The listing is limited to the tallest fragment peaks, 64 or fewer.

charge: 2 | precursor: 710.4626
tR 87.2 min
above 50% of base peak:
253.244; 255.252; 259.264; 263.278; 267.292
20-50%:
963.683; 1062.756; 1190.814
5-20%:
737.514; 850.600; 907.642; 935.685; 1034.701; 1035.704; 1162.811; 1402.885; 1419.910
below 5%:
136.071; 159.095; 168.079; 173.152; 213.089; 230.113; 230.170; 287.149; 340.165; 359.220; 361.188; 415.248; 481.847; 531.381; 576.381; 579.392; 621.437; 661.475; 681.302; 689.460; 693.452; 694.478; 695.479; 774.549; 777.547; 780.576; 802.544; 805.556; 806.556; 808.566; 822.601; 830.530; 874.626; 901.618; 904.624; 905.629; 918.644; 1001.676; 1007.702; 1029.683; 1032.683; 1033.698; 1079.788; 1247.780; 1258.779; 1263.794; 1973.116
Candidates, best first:
  [TMTpro]-K[TMTpro]LIVQPN: fairly confident
Chemical formula: C53[13C]14H116N12[15N]4O16; Calculated monoisotopic mass: 1418.9106 Da; Error: +0.0 ppm; Matched intensity: 23%; Cleavages seen: 5 of 6; Order not fixed by the main ion series: P6-N7
Matched peaks:
mz,ion
213.089,y2-NH3
230.113,y2
737.514,b1
822.601,a2
850.600,b2
935.685,a3
963.683,b3
1062.756,b4
1162.811,a5
1190.814,b5
1419.910,prec

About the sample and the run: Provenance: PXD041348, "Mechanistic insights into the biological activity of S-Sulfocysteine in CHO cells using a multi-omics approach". The sample comes from Cricetulus griseus. Sample conditions: run type: fraction series; strain: CHO-K1 GS; material: cells; extract: tryptic peptides, high pH reversed-phase fraction; fraction: fraction 4. Digestion: trypsin. Instrument = timsTOF Pro.